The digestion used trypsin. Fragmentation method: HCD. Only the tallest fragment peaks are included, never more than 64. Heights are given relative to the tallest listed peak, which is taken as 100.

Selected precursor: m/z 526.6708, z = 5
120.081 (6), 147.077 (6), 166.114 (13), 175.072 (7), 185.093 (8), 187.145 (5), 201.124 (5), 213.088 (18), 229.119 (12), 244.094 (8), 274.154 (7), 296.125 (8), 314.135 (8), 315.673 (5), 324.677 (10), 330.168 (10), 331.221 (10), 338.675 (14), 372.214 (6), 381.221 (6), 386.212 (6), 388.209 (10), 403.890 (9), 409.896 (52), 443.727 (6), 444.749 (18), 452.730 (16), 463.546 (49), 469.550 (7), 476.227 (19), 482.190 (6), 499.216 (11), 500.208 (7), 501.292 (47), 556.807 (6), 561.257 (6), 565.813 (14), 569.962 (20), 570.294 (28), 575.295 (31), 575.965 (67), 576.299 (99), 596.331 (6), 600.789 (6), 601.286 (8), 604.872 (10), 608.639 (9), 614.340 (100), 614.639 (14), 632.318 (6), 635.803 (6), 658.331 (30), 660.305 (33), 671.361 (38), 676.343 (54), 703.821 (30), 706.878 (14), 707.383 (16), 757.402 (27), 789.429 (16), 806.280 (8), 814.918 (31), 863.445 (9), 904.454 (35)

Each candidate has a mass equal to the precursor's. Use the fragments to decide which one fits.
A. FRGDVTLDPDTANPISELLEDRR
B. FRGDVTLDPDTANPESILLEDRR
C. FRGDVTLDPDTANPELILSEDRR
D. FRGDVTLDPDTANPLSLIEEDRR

Candidate C.

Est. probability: 98%
Assignments:
* 120.081 = imm. F
* 166.114 = y2²⁺
* 185.093 = internal DP-CO
* 201.124 = internal VT
* 213.088 = internal DP
* 229.119 = internal LD
* 296.125 = internal PDT-H2O
* 314.135 = internal PDT
* 330.168 = internal TLD
* 331.221 = y2
* 338.675 = b6²⁺
* 386.212 = b7-H2O²⁺
* 388.209 = y6²⁺
* 409.896 = y10³⁺
* 443.727 = b8-H2O²⁺
* 444.749 = y7²⁺
* 452.730 = b8²⁺
* 476.227 = b4
* 499.216 = internal PDTAN
* 501.292 = y8²⁺
* 556.807 = y9-H2O²⁺
* 565.813 = y9²⁺
* 575.295 = b5
* 575.965 = y15³⁺
* 576.299 = y15³⁺ 13C
* 614.340 = y10²⁺
* 635.803 = b12-H2O²⁺
* 658.331 = b6-H2O
* 671.361 = y11²⁺
* 676.343 = b6
* 706.878 = y12²⁺
* 707.383 = y12²⁺ 13C
* 757.402 = y13²⁺
* 789.429 = b7
* 814.918 = y14²⁺
* 863.445 = y15²⁺
* 904.454 = b8